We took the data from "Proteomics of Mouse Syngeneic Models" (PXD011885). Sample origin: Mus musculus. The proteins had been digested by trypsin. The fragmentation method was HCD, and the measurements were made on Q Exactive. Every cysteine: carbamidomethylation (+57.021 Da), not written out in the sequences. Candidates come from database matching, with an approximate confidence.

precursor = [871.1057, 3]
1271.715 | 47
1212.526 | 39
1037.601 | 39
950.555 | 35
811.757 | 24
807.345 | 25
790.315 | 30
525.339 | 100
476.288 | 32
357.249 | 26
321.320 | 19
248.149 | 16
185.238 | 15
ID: MTEQHYPDPIQSFSPQSIPAPLK
Confidence: very likely
Precursor error: +6.3 ppm
Bonds covered: 7 of 22
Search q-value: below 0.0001
Stretches of unproven order: M1-Y6, P7-I10, S12-F13, P15-I18, P19-A20, P21-K23
Fragment matches:
525.339 → y5
1271.715 → y12
1037.601 → y10
1212.526 → b10
950.555 → y9
790.315 → b6
357.249 → y3